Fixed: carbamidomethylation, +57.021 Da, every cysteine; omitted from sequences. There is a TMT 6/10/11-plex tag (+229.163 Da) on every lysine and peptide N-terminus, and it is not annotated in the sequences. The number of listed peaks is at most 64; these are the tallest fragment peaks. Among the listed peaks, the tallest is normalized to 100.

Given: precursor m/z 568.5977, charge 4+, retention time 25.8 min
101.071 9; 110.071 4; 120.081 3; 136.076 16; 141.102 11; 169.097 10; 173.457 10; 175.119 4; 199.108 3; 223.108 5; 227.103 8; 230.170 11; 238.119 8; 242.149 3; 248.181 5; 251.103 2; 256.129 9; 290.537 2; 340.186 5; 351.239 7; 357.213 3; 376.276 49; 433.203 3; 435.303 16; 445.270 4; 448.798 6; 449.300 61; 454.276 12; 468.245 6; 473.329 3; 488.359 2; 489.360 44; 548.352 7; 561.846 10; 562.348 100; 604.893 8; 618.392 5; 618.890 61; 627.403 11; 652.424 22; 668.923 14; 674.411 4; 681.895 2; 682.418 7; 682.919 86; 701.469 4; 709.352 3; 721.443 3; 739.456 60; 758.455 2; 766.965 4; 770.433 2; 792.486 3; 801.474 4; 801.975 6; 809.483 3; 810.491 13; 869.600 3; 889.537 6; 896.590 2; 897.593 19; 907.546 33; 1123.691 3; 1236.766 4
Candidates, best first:
1) KNPVPELQPASYLK, 99%
PTMs: only the fixed ones
Calculated monoisotopic mass: 2270.3607 Da
Precursor error: +0.4 ppm
Organism: Homo sapiens
Observed mass: 2270.362 Da
Order not shown by the fragments: K1-N2, P3-V4, P5-E6
Assignments: immonium Q 101.071; immonium Y 136.076; internal PA-CO 141.102; internal PA 169.097; internal PE-CO 199.108; internal SY-CO 223.108; internal PE 227.103; tag ion 230.170; internal PAS-H2O 238.119; internal LQ 242.149; internal SY 251.103; internal PAS 256.129; internal PEL 340.186; b2 2+ 351.239; y1 376.276; y6-H2O 2+ 445.270; b4 2+ 449.300; y6 2+ 454.276; internal PELQ 468.245; y2 489.360; b6 2+ 562.348; b7 2+ 618.890; y3 652.424; b8-NH3 2+ 674.411; b8 2+ 682.919; b2 701.469; y4-H2O 721.443; y4 739.456; b10-NH3 2+ 758.455; b10 2+ 766.965; y5-H2O 792.486; b11-H2O 2+ 801.474; b11-H2O 2+ 13C 801.975; y5 810.491; a4 869.600; y6-H2O 889.537; b4 897.593; y6 907.546; b6 1123.691; b7 1236.766

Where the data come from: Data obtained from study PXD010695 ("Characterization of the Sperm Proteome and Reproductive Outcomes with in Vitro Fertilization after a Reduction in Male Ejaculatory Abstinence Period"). Material from Homo sapiens was analysed. Conditions of this sample: material: sperm from semen; clinical group: normal. The sample was digested using trypsin. Acquisition details: instrument Orbitrap Fusion, fragmentation HCD.